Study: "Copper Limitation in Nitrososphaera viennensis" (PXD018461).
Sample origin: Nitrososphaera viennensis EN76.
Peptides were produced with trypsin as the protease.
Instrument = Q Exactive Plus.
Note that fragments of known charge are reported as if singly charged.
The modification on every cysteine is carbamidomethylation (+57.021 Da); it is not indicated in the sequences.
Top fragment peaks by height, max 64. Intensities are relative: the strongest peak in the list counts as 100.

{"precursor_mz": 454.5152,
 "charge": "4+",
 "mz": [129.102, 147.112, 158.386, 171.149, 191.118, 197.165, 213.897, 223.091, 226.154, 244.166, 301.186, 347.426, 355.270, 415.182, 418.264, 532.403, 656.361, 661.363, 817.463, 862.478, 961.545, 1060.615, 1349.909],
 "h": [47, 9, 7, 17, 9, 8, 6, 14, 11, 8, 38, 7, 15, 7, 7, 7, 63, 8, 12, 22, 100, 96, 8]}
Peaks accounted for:
- y(1), 147.112
- y(2), 244.166
- y(3), 301.186
- y(7), 862.478
- y(8), 961.545
- y(9), 1060.615
- b(3), 355.270
- b(6), 656.361
- y(1)-H2O, 129.102
- y(2)-H2O, 226.154
- int IEGD, 415.182
Possible sequences:
1. KIIEGDVVVIRYEGPK (secure, 99%)
PTMs: none; Mass error: +0.8 ppm; Matched intensity: 79%; Cleavages seen: 8 of 15; Protein: Dihydroxy-acid dehydratase (ilvD, A0A060HN71); Organism: Nitrososphaera viennensis; Observed mass: 1814.032 Da; Order taken from the database: K1-I3, E4-D6, I10-E13